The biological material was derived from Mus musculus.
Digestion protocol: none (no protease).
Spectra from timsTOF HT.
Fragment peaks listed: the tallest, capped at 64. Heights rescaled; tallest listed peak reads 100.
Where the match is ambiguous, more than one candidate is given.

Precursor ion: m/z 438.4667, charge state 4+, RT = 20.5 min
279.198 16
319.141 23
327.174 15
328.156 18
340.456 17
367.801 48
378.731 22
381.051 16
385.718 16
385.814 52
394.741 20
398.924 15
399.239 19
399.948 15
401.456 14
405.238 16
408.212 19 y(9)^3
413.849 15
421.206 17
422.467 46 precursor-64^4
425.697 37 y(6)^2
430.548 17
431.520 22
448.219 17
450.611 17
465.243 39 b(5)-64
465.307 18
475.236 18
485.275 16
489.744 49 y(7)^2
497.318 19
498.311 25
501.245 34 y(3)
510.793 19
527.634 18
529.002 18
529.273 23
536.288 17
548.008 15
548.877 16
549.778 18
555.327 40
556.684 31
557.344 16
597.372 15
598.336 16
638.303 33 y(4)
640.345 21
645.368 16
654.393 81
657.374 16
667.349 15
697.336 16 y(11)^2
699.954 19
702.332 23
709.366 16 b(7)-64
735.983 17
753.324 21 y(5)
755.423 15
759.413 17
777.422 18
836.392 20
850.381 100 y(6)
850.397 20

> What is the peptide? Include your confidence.
M(ox)PINGPFKPDHYRY 99%

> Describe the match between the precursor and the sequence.
The calculated m/z is 438.4647, so the error is +4.6 ppm.

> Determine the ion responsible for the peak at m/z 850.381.
The peak at m/z 850.381 comes from y(6), that is, the last 6 residues (PDHYRY), charge 1+.

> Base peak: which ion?
m/z 850.381 is assigned as y(6), that is, the last 6 residues (PDHYRY), charge 1+.